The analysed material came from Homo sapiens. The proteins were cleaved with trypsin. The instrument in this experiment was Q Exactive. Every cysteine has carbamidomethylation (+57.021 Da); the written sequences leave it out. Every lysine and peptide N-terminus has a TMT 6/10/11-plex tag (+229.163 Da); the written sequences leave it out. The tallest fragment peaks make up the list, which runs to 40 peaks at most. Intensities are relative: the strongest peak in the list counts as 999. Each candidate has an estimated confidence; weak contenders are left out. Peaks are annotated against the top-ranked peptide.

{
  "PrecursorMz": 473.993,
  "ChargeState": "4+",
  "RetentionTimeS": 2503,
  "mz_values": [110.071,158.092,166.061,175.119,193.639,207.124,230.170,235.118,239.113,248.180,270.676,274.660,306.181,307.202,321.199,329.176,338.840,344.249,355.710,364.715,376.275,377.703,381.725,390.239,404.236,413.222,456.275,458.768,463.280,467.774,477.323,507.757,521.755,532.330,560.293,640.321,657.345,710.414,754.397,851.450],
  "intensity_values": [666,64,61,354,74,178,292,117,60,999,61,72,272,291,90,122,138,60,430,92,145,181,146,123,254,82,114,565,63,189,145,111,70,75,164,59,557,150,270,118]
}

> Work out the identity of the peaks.
y1 175.119, y3 413.222, y4 560.293, y5 657.345, y5²⁺ 329.176, y6 754.397, y6²⁺ 377.703, y7 851.450, b1²⁺ 193.639, b4²⁺ 321.199, b7²⁺ 521.755, y1-NH3 158.092, y5-NH3 640.321, b2-NH3 456.275, b5-H3PO4 710.414, b5-H3PO4²⁺ 355.710, b6-H3PO4²⁺ 404.236, PH-CO internal 207.124, PH internal 235.118, TH internal 239.113, immonium H 110.071, intact tag 230.170

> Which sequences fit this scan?
1. RSPAS(+79.97)PHPPPFTHR	very high

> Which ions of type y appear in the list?
y1, y3, y4, y5, y6 and y7.

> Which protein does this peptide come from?
Cytoplasmic polyadenylation element-binding protein 4 (CPEB4, Q17RY0), residues 251 to 264.

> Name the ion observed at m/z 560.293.
The ion y4 gives the peak at m/z 560.293; it corresponds to the last 4 residues (FTHR), charge 1+.